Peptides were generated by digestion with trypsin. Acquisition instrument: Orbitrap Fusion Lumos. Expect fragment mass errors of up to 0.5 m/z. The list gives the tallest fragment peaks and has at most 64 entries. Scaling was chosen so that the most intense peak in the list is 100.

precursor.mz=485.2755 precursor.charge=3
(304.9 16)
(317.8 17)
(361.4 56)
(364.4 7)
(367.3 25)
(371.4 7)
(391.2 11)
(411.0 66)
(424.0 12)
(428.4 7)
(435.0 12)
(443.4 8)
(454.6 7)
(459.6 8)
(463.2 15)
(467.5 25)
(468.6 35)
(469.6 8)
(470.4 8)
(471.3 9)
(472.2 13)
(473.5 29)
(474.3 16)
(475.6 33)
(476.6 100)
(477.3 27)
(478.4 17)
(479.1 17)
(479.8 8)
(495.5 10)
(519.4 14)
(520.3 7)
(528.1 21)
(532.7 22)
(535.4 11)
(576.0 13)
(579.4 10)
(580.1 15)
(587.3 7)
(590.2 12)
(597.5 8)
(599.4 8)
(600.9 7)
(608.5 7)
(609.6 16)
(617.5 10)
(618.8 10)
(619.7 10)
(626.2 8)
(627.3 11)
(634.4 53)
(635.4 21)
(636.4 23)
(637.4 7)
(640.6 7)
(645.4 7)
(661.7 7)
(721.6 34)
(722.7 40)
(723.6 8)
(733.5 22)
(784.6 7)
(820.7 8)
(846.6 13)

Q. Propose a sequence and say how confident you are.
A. RPQILLVDQSER
P(correct): 0.99

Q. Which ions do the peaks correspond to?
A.
304.9  b5^2+
361.4  b6^2+
364.4  b3-H2O
367.3  y6^2+
391.2  y3
411.0  b7^2+
424.0  y7^2+
468.6  b8^2+
477.3  b4-H2O
495.5  b4
519.4  y4
520.3  y4 13C
532.7  b9^2+
576.0  b10^2+
600.9  y10^2+
608.5  b5
634.4  y5
635.4  y5 13C
721.6  b6
733.5  y6
820.7  b7
846.6  y7

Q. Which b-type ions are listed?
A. b4, b5, b6, b7, b8, b9 and b10.